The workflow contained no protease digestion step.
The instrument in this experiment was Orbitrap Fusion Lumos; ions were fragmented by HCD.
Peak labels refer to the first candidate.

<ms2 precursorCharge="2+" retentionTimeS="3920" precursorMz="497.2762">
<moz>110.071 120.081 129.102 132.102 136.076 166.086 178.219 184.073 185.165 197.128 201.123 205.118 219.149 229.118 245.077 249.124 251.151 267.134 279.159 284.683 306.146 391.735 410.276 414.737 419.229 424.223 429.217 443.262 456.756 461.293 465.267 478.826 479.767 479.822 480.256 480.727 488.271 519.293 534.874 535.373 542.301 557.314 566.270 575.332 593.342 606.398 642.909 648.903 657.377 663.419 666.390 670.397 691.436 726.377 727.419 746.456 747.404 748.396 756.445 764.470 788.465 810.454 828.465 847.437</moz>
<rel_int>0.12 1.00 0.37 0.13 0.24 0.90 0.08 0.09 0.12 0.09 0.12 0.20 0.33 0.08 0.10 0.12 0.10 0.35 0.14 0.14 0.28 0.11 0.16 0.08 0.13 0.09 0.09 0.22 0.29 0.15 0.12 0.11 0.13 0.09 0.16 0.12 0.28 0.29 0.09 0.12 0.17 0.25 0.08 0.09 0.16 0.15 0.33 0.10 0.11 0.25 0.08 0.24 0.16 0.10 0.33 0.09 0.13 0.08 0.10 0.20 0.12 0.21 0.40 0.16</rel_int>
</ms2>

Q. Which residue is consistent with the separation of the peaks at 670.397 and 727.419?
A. The peaks are 57.022 apart, matching glycine (G) with residue mass 57.021.

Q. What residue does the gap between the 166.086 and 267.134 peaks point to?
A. The match is threonine (T): gap 101.048, residue mass 101.048.

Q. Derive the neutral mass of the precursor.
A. It comes to 992.538 Da, via (m/z − 1.00728) × 2.

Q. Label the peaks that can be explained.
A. y(1) at 166.086, y(2) at 267.134, b(4) at 410.276, b(5) at 557.314, b(5)^2 at 279.159, b(6) at 670.397, b(7) at 727.419, b(8) at 828.465, b(8)^2 at 414.737, y(2)-H2O at 249.124, y(3)-H2O at 306.146, y(4)-H2O at 419.229, y(5)-H2O at 566.270, y(8)-H2O at 847.437, b(4)-NH3^2 at 197.128, b(6)-CH4SO at 606.398, b(7)-CH4SO at 663.419, b(8)-CH4SO at 764.470, b(8)-H2O at 810.454, precursor-H2O^2 at 488.271, internal-PALM(+15.99) at 429.217, internal-PALM(+15.99)L at 542.301, imm F at 120.081

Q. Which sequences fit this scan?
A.
- KPALM(+15.99)LGTF | 99%

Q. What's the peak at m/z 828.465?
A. m/z 828.465 is assigned as b(8), that is, the first 8 residues (KPALMLGT), charge 1+.

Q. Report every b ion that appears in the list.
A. b4, b5, b6, b7 and b8.

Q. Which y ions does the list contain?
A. y1 and y2.

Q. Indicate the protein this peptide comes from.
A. Bridge-like lipid transfer protein family member 1 (BLTP1, Q2LD37), residues 2510 to 2518.